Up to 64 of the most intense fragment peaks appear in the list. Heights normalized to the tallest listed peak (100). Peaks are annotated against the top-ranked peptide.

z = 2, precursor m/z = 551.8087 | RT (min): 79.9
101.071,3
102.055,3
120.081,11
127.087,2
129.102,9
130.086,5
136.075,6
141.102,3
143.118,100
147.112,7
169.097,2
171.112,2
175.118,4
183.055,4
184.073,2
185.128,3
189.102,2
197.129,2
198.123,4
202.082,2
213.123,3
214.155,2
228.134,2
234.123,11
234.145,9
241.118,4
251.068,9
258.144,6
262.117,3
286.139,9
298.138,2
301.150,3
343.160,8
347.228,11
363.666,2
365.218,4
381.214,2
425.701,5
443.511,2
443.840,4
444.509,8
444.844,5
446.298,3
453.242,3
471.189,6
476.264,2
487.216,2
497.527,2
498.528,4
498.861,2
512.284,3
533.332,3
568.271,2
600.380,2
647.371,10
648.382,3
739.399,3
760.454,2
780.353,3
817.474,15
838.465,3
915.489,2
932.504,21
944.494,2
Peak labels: y1 = 147.112, y2 = 234.145, y3 = 347.228, y4 = 446.298, y5 = 533.332, y6 = 647.371, y7 = 760.454, y8 = 817.474, y9 = 932.504, b1 = 171.112, b2 = 286.139, b3 = 343.160, y1-H2O = 129.102, y1-NH3 = 130.086, a1 = 143.118, a2 = 258.144, NS-H2O internal = 184.073, NS internal = 202.082, LN internal = 228.134, NSV internal = 301.150
Peptide matches: {"(cam)-IDGLNSVLSK": "85%"}
Calculated monoisotopic mass: 1101.6030 Da
Precursor mass error: -0.1 ppm
Matched intensity: 59%
Cleavages seen: 9 of 9
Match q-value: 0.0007
Source protein: ATP synthase subunit O, mitochondrial (D9Q98_000578, A0A9D4TYM1)
Residues: 94-103
Organism: Chlorella vulgaris
Neutral mass: 1101.603 Da

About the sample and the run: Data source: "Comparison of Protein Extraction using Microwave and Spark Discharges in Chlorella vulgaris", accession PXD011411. The sample analysed here came from Chlorella vulgaris. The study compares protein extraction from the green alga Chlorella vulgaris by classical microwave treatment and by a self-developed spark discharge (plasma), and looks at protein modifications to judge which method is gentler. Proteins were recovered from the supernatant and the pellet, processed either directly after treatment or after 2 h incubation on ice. Recorded for this sample: material: whole cells; treatment: spark discharge; extract: pellet; time: directly processed. For digestion, trypsin was used. How were the spectra acquired? On Q Exactive, using HCD.